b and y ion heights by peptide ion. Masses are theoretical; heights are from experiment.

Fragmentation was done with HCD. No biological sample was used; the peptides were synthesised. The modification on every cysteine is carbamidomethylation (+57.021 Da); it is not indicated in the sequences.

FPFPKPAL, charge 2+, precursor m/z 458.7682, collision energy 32
132.102	10	y1
203.139	18	y2
245.128	60	b2
263.173	6	y5++
300.192	93	y3
336.708	3	y6++
385.234	43	y7++
392.197	6	b3
428.287	20	y4
525.340	100	y5
672.408	41	y6
769.461	14	y7
785.434	4	b7

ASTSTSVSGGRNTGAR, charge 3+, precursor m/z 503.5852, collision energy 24
159.076	16	b2
260.124	1	b3
347.156	2	b4
394.710	6	y8++
438.226	18	y9++
487.760	15	y10++
531.276	44	y11++
581.800	62	y12++
625.316	87	y13++
675.840	100	y14++
719.356	20	y15++

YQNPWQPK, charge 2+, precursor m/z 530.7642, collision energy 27
147.113	2	y1
244.166	29	y2
292.129	70	b2
328.182	6	y5++
372.224	8	y3
385.203	2	y6++
406.172	16	b3
449.233	4	y7++
558.303	10	y4
655.356	74	y5
769.399	100	y6
817.363	6	b6
897.458	6	y7